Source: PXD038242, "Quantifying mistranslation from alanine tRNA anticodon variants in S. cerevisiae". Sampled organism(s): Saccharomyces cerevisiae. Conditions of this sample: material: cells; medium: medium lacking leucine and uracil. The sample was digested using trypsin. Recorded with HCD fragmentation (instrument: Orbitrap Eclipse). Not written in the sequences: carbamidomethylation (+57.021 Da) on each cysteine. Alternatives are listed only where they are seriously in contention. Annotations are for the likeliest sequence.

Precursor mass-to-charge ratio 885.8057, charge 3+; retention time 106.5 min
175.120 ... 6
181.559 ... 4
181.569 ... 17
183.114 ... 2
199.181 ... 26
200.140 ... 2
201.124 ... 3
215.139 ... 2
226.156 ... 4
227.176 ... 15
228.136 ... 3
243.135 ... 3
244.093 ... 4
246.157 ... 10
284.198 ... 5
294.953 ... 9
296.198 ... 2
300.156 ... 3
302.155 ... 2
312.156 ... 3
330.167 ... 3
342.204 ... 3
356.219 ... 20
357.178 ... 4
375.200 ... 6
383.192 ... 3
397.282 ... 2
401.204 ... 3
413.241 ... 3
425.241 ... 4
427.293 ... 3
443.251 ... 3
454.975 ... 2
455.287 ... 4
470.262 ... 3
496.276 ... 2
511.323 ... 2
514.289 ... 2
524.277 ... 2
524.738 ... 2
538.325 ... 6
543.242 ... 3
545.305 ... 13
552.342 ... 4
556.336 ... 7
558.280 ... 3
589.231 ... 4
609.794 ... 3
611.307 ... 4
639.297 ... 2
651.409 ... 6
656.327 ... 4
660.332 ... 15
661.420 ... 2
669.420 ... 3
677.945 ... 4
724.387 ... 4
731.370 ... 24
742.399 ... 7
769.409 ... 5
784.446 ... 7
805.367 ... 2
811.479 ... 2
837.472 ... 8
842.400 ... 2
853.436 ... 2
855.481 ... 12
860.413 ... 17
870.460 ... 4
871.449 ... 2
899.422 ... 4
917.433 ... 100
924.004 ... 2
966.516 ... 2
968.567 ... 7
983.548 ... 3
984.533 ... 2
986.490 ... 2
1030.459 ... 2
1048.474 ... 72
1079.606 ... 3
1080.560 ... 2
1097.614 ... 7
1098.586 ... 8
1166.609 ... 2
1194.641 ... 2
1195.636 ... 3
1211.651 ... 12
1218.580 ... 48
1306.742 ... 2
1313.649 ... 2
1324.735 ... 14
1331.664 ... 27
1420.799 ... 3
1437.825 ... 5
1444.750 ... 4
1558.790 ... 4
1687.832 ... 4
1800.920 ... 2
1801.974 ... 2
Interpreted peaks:
175.120  y1
246.157  y2
375.200  y3
545.305  y4
660.332  y5
731.370  y6
860.413  y7
917.433  y8
1048.474  y9
524.738  y9++
1218.580  y10
609.794  y10++
1331.664  y11
1444.750  y12
1558.790  y13
1687.832  y14
1800.920  y15
227.176  b2
356.219  b3
455.287  b4
556.336  b5
669.420  b6
784.446  b7
855.481  b8
968.567  b9
1097.614  b10
1211.651  b11
1324.735  b12
1437.825  b13
842.400  y7-H2O
899.422  y8-H2O
1030.459  y9-H2O
1313.649  y11-H2O
538.325  b5-H2O
651.409  b6-H2O
837.472  b8-H2O
1079.606  b10-H2O
1420.799  b13-NH3
199.181  a2
427.293  a4
183.114  int(VT-H2O)
200.140  int(NI-CO)
201.124  int(VT)
215.139  int(TL)
228.136  int(NI)
243.135  int(IE)
244.093  int(EN)
284.198  int(LK[+42.0106])
300.156  int(K[+42.0106]E)
302.155  int(K[+42.0106]M)
312.156  int(EVT-H2O)
330.167  int(EVT)
342.204  int(IEV)
357.178  int(LEN)
397.282  int(ILK[+42.0106])
401.204  int(TLDA)
413.241  int(LDAL)
443.251  int(IEVT)
470.262  int(LENI)
511.323  int(NILK[+42.0106])
Sequence: IIEVTLDALENILK[+42.0106]MGEADK[+42.0106]EAR
Probability correct: 90%
Theoretical neutral mass: 2654.3837 Da
Explained intensity: 81%
Cleavages seen: 21 of 22
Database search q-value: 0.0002
Protein: Importin subunit alpha (SRP1, Q02821)
Stretches of unproven order: none